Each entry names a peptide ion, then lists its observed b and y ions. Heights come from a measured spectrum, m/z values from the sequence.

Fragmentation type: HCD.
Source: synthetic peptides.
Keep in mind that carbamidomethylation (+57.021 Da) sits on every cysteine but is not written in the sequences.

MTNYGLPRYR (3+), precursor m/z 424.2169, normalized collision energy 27
175.119 | 20 (y1)
233.095 | 50 (b2)
296.172 | 20 (y4++)
352.714 | 10 (y5++)
381.224 | 90 (y6++)
462.756 | 140 (y7++)
519.778 | 650 (y8++)
570.301 | 1000 (y9++)
591.336 | 20 (y4)

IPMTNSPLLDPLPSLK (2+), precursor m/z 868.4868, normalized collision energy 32
147.113 | 110 (y1)
211.144 | 280 (b2)
260.197 | 100 (y2)
342.185 | 70 (b3)
347.229 | 60 (y3)
443.232 | 50 (b4)
444.282 | 910 (y4)
546.837 | 30 (y10++)
557.275 | 80 (b5)
557.366 | 40 (y5)
644.307 | 150 (b6)
654.419 | 1000 (y6)
741.360 | 40 (b7)
763.418 | 20 (y14++)
769.445 | 160 (y7)
811.945 | 350 (y15++)
854.444 | 90 (b8)
882.529 | 80 (y8)
967.528 | 30 (b9)
995.614 | 40 (y9)
1082.555 | 280 (b10)
1092.666 | 520 (y10)
1179.698 | 190 (y11)
1292.692 | 90 (b12)
1293.741 | 170 (y12)
1394.789 | 180 (y13)
1525.829 | 90 (y14)
1622.882 | 20 (y15)

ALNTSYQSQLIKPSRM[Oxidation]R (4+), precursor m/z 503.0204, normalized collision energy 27
175.119 | 28 (y1)
185.128 | 458 (b2)
299.171 | 97 (b3)
331.674 | 42 (y5++)
395.721 | 69 (y6++)
400.219 | 42 (b4)
411.236 | 56 (y10+++)
452.263 | 97 (y7++)
453.922 | 69 (y11+++)
508.277 | 319 (y12+++)
508.805 | 153 (y8++)
537.287 | 528 (y13+++)
570.970 | 528 (y14+++)
572.835 | 167 (y9++)
608.984 | 722 (y15+++)
616.351 | 611 (y10++)
646.679 | 28 (y16+++)
662.340 | 28 (y5)
680.380 | 611 (y11++)
761.912 | 556 (y12++)
805.428 | 1000 (y13++)
855.951 | 69 (y14++)

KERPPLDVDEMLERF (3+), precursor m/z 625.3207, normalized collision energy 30
166.086 | 1000 (y1)
226.119 | 74 (y3++)
304.679 | 37 (b5++)
322.187 | 296 (y2)
361.221 | 111 (b6++)
414.246 | 111 (b3)
418.735 | 814 (b7++)
451.230 | 296 (y3)
468.269 | 333 (b8++)
525.783 | 518 (b9++)
564.314 | 703 (y4)
590.304 | 333 (b10++)
655.824 | 111 (b11++)
695.354 | 777 (y5)
721.436 | 74 (b6)
730.858 | 148 (y12++)
808.909 | 148 (y13++)
824.397 | 629 (y6)
836.462 | 482 (b7)
873.430 | 407 (y14++)
939.424 | 814 (y7)
1038.492 | 222 (y8)
1050.558 | 74 (b9)
1153.519 | 148 (y9)

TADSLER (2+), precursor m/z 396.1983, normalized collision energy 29
173.092 | 270 (b2)
175.119 | 180 (y1)
288.119 | 30 (b3)
304.162 | 50 (y2)
417.246 | 60 (y3)
504.278 | 440 (y4)
619.305 | 1000 (y5)
690.342 | 260 (y6)

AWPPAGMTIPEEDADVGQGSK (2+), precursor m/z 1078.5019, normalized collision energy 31
258.124 | 60 (b2)
291.166 | 30 (y3)
476.246 | 60 (y5)
575.315 | 70 (y6)
690.342 | 10 (y7)
761.379 | 30 (y8)
876.406 | 10 (y9)
901.417 | 30 (y18++)
925.460 | 10 (b9)
949.944 | 1000 (y19++)
1231.544 | 190 (y12)
1344.628 | 20 (y13)
1445.675 | 20 (y14)
1633.737 | 10 (y16)
1801.827 | 20 (y18)

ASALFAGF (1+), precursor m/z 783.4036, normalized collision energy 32
159.076 | 140 (b2)
166.086 | 302 (y1)
223.108 | 582 (y2)
230.114 | 837 (b3)
294.145 | 256 (y3)
343.198 | 1000 (b4)
441.213 | 349 (y4)
490.266 | 372 (b5)
561.303 | 140 (b6)

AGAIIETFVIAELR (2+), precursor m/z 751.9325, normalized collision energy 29
129.066 | 40 (b2)
175.119 | 50 (y1)
200.103 | 420 (b3)
288.203 | 120 (y2)
313.187 | 810 (b4)
417.246 | 110 (y3)
426.271 | 200 (b5)
488.283 | 230 (y4)
555.314 | 90 (b6)
595.843 | 10 (y10++)
601.367 | 270 (y5)
652.385 | 10 (y11++)
656.361 | 50 (b7)
700.435 | 310 (y6)
803.430 | 30 (b8)
847.504 | 360 (y7)
902.498 | 40 (b9)
948.551 | 590 (y8)
1015.582 | 10 (b10)
1077.594 | 1000 (y9)
1190.678 | 860 (y10)
1303.762 | 40 (y11)

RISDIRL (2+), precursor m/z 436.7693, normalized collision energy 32
132.102 | 30 (y1)
270.192 | 40 (b2)
288.203 | 500 (y2)
357.224 | 40 (b3)
371.222 | 50 (b6++)
401.287 | 670 (y3)
472.251 | 1000 (b4)
585.336 | 70 (b5)
603.346 | 60 (y5)
716.430 | 40 (y6)

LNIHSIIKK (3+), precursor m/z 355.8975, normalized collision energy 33
147.113 | 1000 (y1)
228.134 | 240 (b2)
275.208 | 620 (y2)
363.237 | 540 (y6++)
388.292 | 260 (y3)
419.779 | 60 (y7++)
476.801 | 120 (y8++)
478.277 | 30 (b4)
501.376 | 170 (y4)
565.309 | 160 (b5)
588.408 | 610 (y5)
678.393 | 60 (b6)
725.467 | 440 (y6)

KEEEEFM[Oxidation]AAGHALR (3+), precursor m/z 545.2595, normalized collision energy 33
175.119 | 300 (y1)
248.653 | 320 (y4++)
258.145 | 70 (b2)
277.164 | 240 (y5++)
288.203 | 140 (y2)
312.682 | 220 (y6++)
323.140 | 10 (b5++)
348.201 | 140 (y7++)
359.240 | 370 (y3)
387.187 | 60 (b3)
396.674 | 50 (b6++)
421.719 | 90 (y8++)
470.192 | 180 (b7++)
495.253 | 110 (y9++)
496.299 | 250 (y4)
505.710 | 10 (b8++)
516.230 | 60 (b4)
553.320 | 1000 (y5)
559.774 | 30 (y10++)
624.358 | 580 (y6)
638.269 | 20 (b11++)
645.273 | 280 (b5)
688.817 | 50 (y12++)
695.395 | 560 (y7)
753.338 | 40 (y13++)
792.341 | 320 (b6)
842.430 | 80 (y8)
939.376 | 50 (b7)
989.499 | 30 (y9)
1010.414 | 40 (b8)
1118.541 | 20 (y10)